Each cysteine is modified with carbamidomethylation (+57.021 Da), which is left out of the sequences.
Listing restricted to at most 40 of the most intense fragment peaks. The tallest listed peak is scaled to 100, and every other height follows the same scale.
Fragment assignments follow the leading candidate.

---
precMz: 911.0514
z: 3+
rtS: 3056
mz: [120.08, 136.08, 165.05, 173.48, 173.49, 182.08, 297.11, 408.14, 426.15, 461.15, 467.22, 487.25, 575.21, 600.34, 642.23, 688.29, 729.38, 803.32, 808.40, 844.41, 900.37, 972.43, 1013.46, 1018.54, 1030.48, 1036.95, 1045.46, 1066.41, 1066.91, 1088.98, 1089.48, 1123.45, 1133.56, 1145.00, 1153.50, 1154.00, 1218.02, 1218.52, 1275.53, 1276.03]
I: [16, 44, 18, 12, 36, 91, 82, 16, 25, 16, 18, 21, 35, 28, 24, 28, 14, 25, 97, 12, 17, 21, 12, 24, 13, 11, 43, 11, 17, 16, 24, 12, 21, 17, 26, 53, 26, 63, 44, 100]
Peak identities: [(182.08, "y1 +Y"), (297.11, "y2 +D"), (426.15, "y3 +E"), (642.23, "y5 +SE"), (1066.41, "y17++"), (487.25, "b5"), (600.34, "b6 +L"), (729.38, "b7 +E"), (844.41, "b8 +D"), (1030.48, "b9 +W"), (1045.46, "b18++"), (1088.98, "b19++ +S"), (1153.50, "b20++ +E"), (1218.02, "b21++ +E"), (1275.53, "b22++ +D"), (408.14, "y3-H2O"), (1013.46, "b9-NH3"), (1036.95, "b18-NH3++"), (1145.00, "b20-NH3++"), (461.15, "internal SEED"), (120.08, "imm. F"), (136.08, "imm. Y"), (1066.91, "y17++ isotope"), (1089.48, "b19++ isotope"), (1154.00, "b20++ isotope"), (1218.52, "b21++ isotope"), (1276.03, "b22++ isotope")]
What it could be: {"SSAQLLEDWGM[Oxidation]EDIDHVFSEEDY": "90%"}
Modifications: oxidation on M11; Formula: C118H167N27O46S; Theoretical neutral mass: 2730.1279 Da; Error: +1.6 ppm; Explained intensity: 70%; Bonds covered: 10 of 22; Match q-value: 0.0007; Source protein: Chromodomain-helicase-DNA-binding protein 4 (CHD4, Q14839); Location: 150-172; Specificity: one end was not made by the enzyme; Stretches of unproven order: S1-L5, G10-F18

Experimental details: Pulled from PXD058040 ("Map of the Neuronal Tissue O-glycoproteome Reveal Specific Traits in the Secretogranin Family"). Sample source (organism): Homo sapiens. Conditions of this sample: strain: SH-SY5Y; material: conditioned culture medium (secretome); genotype: wild type; medium: serum-free RPMI. The digestion used trypsin. Precursors were fragmented using HCD; instrument: Orbitrap Fusion.